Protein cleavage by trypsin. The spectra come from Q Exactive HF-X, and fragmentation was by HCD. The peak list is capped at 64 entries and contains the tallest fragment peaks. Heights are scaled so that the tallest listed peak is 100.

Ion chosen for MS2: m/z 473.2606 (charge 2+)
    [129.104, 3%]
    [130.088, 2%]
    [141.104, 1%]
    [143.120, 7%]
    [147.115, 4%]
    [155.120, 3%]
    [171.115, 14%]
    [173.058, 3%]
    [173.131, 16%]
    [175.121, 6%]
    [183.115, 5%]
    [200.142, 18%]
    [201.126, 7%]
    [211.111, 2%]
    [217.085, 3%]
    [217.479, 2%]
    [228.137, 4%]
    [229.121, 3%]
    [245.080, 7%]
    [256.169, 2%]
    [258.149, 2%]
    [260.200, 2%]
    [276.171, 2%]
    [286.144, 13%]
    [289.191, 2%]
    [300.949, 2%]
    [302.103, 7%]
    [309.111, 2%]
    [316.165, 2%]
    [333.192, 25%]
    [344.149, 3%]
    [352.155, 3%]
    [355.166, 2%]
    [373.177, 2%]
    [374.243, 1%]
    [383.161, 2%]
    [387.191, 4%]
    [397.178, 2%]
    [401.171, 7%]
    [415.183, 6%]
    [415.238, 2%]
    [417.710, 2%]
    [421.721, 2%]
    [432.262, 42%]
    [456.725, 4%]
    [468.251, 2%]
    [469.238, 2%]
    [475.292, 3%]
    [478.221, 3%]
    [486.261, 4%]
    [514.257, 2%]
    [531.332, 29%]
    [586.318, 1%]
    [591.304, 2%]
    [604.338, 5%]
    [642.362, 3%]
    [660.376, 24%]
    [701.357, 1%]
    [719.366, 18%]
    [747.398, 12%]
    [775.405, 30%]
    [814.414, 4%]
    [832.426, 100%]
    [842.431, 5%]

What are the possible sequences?
IGDEVVGTR (high, 99%)

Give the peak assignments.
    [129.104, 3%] [none]
    [130.088, 2%] [none]
    [141.104, 1%] [none]
    [143.120, 7%] [a2]
    [147.115, 4%] [none]
    [155.120, 3%] [none]
    [171.115, 14%] [b2]
    [173.058, 3%] [GD internal]
    [173.131, 16%] [none]
    [175.121, 6%] [y1]
    [183.115, 5%] [none]
    [200.142, 18%] [none]
    [201.126, 7%] [EV-CO internal]
    [211.111, 2%] [EV-H2O internal]
    [217.085, 3%] [DE-CO internal]
    [217.479, 2%] [none]
    [228.137, 4%] [none]
    [229.121, 3%] [EV internal]
    [245.080, 7%] [DE internal]
    [256.169, 2%] [VVG internal]
    [258.149, 2%] [a3]
    [260.200, 2%] [none]
    [276.171, 2%] [y2]
    [286.144, 13%] [b3]
    [289.191, 2%] [none]
    [300.949, 2%] [none]
    [302.103, 7%] [GDE internal]
    [309.111, 2%] [none]
    [316.165, 2%] [y3-NH3]
    [333.192, 25%] [y3]
    [344.149, 3%] [DEV internal]
    [352.155, 3%] [none]
    [355.166, 2%] [none]
    [373.177, 2%] [none]
    [374.243, 1%] [none]
    [383.161, 2%] [none]
    [387.191, 4%] [none]
    [397.178, 2%] [b4-H2O]
    [401.171, 7%] [GDEV internal]
    [415.183, 6%] [none]
    [415.238, 2%] [y4-NH3]
    [417.710, 2%] [none]
    [421.721, 2%] [none]
    [432.262, 42%] [y4]
    [456.725, 4%] [none]
    [468.251, 2%] [none]
    [469.238, 2%] [none]
    [475.292, 3%] [none]
    [478.221, 3%] [none]
    [486.261, 4%] [a5]
    [514.257, 2%] [b5]
    [531.332, 29%] [y5]
    [586.318, 1%] [none]
    [591.304, 2%] [none]
    [604.338, 5%] [none]
    [642.362, 3%] [y6-H2O]
    [660.376, 24%] [y6]
    [701.357, 1%] [none]
    [719.366, 18%] [none]
    [747.398, 12%] [none]
    [775.405, 30%] [y7]
    [814.414, 4%] [y8-H2O]
    [832.426, 100%] [y8]
    [842.431, 5%] [none]

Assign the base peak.
Ion: y8. m/z: 832.426. Corresponds to the last 8 residues (GDEVVGTR), charge 1+.

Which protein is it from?
adenosylhomocysteine nucleosidase (KII88_01045, A0AB35FXN1, Leuconostoc gelidum), residues 86 to 94.